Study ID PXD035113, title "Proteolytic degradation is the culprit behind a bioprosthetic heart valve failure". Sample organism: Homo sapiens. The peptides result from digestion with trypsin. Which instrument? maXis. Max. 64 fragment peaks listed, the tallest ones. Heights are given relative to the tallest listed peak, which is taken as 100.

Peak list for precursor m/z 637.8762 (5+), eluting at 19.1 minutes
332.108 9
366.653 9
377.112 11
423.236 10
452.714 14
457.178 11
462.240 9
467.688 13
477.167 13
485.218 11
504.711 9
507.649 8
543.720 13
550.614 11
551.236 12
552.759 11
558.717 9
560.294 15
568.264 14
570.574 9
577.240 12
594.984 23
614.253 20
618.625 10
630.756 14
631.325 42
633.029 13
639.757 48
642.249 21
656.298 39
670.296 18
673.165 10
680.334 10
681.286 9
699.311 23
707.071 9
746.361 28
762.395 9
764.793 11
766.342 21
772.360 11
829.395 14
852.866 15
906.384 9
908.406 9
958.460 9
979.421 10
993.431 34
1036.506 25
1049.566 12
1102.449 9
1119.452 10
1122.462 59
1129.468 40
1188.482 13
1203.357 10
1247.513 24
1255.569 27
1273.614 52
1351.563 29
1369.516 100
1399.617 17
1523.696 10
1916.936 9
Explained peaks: y3 +FTR at 423.24; y4 +H at 560.29; y5 +A at 631.33; y6 +D at 746.36; y7 +C[+57.0215] at 906.38; y8 +S at 993.43; y9 +E at 1122.46; y11 +SC[+57.0215] at 1369.52; y11+++ at 457.18; b8++ at 485.22; b9 +C[+57.0215] at 1129.47; b11++ +PI at 670.30; internal SC[+57.0215]E at 377.11; internal C[+57.0215]RC[+57.0215] at 477.17
Peptide matches:
  AHSVEEC[+57.0215]RC[+57.0215]PIGYSGLSC[+57.0215]ESC[+57.0215]DAHFTR	90%
Modifications: carbamidomethylation on C7, carbamidomethylation on C9, carbamidomethylation on C18 and carbamidomethylation on C21; Precursor error: +7.1 ppm; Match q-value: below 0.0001; Neutral mass: 3184.345 Da